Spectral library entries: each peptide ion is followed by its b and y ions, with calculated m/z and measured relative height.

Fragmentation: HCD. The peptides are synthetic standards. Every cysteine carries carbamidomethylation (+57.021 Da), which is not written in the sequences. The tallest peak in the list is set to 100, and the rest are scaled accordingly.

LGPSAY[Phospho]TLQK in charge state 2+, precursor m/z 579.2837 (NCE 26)
{1044.476, 5} y9
{1011.455, 1} b9
{987.455, 4} y8
{890.402, 10} y7
{803.370, 8} y6
{732.333, 7} y5
{522.742, 29} y9(2+)
{494.231, 100} y8(2+)
{489.303, 1} y4
{445.705, 1} y7(2+)
{426.235, 1} b5
{275.171, 1} y2
{171.113, 2} b2
{147.113, 3} y1

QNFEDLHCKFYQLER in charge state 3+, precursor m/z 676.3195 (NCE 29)
{1280.620, 6} y9
{1143.562, 31} y8
{983.531, 27} y7
{949.946, 42} y14(2+)
{892.925, 100} y13(2+)
{855.436, 71} y6
{819.391, 69} y12(2+)
{754.869, 69} y11(2+)
{708.367, 67} y5
{697.356, 96} y10(2+)
{640.814, 69} y9(2+)
{634.247, 4} b5
{572.284, 48} y8(2+)
{545.304, 37} y4
{492.269, 10} y7(2+)
{428.222, 2} y6(2+)
{417.246, 17} y3
{390.177, 4} b3
{304.162, 8} y2
{243.109, 19} b2
{175.119, 25} y1

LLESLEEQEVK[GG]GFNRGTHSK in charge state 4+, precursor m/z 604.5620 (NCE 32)
{1245.645, 6} y10
{1095.033, 5} y18(2+)
{1030.511, 34} y17(2+)
{1023.019, 4} b17(2+)
{1003.507, 16} y9
{986.995, 27} y16(2+)
{946.485, 3} y8
{930.453, 100} y15(2+)
{865.933, 99} y14(2+)
{801.411, 58} y13(2+)
{799.417, 4} y7
{768.052, 5} y19(3+)
{737.381, 74} y12(2+)
{730.358, 5} y18(3+)
{687.343, 13} y17(3+)
{685.377, 5} b6
{672.860, 49} y11(2+)
{658.333, 16} y16(3+)
{623.326, 50} y10(2+)
{620.638, 7} y15(3+)
{577.625, 4} y14(3+)
{534.610, 2} y13(3+)
{529.273, 10} y5
{502.257, 38} y9(2+)
{473.746, 3} y8(2+)
{448.909, 3} y11(3+)
{443.250, 7} b4
{400.212, 3} y7(2+)
{371.204, 9} y3
{356.218, 7} b3
{234.145, 17} y2
{227.175, 60} b2
{147.113, 7} y1

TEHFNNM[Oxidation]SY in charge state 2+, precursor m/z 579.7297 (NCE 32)
{977.378, 12} b8
{890.346, 21} b7
{743.311, 100} b6
{629.268, 28} b5
{515.225, 15} b4
{445.677, 16} b7(2+)
{372.159, 27} b6(2+)
{368.156, 36} b3
{269.113, 58} y2
{231.098, 16} b2
{182.081, 92} y1

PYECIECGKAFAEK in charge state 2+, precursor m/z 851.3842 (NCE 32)
{1604.708, 16} y13
{1441.645, 68} y12
{1426.613, 11} b12
{1355.576, 9} b11
{1312.602, 68} y11
{1208.507, 11} b10
{1152.572, 52} y10
{1137.470, 9} b9
{1039.488, 98} y9
{952.354, 9} b7
{910.445, 66} y8
{802.858, 36} y13(2+)
{792.323, 23} b6
{750.414, 36} y7
{721.326, 36} y12(2+)
{693.393, 9} y6
{663.281, 20} b5
{656.805, 32} y11(2+)
{604.757, 7} b10(2+)
{565.298, 48} y5
{550.197, 75} b4
{494.261, 34} y4
{390.166, 82} b3
{347.193, 43} y3
{276.155, 25} y2
{261.123, 100} b2
{147.113, 32} y1

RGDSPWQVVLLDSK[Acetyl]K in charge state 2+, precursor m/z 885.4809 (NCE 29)
{1623.849, 21} b14
{1453.743, 33} b13
{1441.805, 14} y12
{1366.711, 100} b12
{1354.773, 13} y11
{1251.684, 55} b11
{1138.600, 58} b10
{1025.516, 58} b9
{926.448, 54} b8
{844.514, 17} y7
{745.445, 42} y6
{632.361, 53} y5
{519.277, 57} y4
{513.262, 18} b9(2+)
{463.728, 19} b8(2+)
{404.250, 89} y3
{329.157, 64} b3
{317.218, 47} y2
{147.113, 56} y1

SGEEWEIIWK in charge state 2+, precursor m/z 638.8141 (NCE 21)
{1189.589, 3} y9
{1132.567, 10} y8
{1130.515, 18} b9
{1003.525, 66} y7
{944.436, 41} b8
{874.482, 100} y6
{831.352, 37} b7
{718.268, 18} b6
{688.403, 55} y5
{595.298, 7} y9(2+)
{589.225, 27} b5
{566.787, 21} y8(2+)
{559.360, 33} y4
{502.266, 4} y7(2+)
{446.276, 53} y3
{437.745, 1} y6(2+)
{403.146, 55} b4
{333.192, 76} y2
{274.103, 52} b3
{147.113, 31} y1
{145.061, 20} b2

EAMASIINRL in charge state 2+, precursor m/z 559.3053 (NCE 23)
{986.509, 20} b9
{917.524, 61} y8
{786.483, 70} y7
{715.446, 100} y6
{628.414, 53} y5
{515.330, 97} y4
{459.265, 54} y8(2+)
{403.165, 15} b4
{402.246, 22} y3
{332.127, 22} b3
{201.087, 38} b2
{132.102, 29} y1

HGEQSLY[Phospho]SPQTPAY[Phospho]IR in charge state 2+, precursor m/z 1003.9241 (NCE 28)
{1555.659, 12} y12
{1355.543, 30} y10
{1308.526, 15} b11
{1207.478, 10} b10
{1112.514, 49} y9
{1025.482, 75} y8
{982.367, 34} b8
{895.335, 41} b7
{800.370, 35} y6
{699.323, 100} y5
{652.305, 26} b6
{452.189, 39} b4
{324.130, 10} b3
{195.088, 31} b2
{175.119, 32} y1

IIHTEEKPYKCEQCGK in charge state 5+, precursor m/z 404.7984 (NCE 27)
{1169.508, 2} y9
{1072.455, 3} y8
{909.392, 6} y7
{828.871, 5} y13(2+)
{781.297, 14} y6
{778.348, 5} y12(2+)
{713.826, 9} y11(2+)
{649.305, 7} y10(2+)
{625.291, 4} b15(3+)
{621.266, 6} y5
{598.603, 56} y14(3+)
{585.258, 100} y9(2+)
{552.917, 44} y13(3+)
{536.731, 14} y8(2+)
{519.234, 2} y12(3+)
{492.223, 7} y4
{476.220, 8} y11(3+)
{455.199, 10} y7(2+)
{433.206, 2} y10(3+)
{391.152, 3} y6(2+)
{390.507, 40} y9(3+)
{364.234, 6} b3
{364.165, 18} y3
{204.134, 9} y2
{182.621, 2} b3(2+)
{147.113, 6} y1

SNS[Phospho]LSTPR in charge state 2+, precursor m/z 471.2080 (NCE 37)
{740.334, 5} y6
{573.336, 30} y5
{460.251, 100} y4
{373.219, 20} y3
{369.081, 4} b3
{272.172, 32} y2
{202.082, 19} b2
{175.119, 28} y1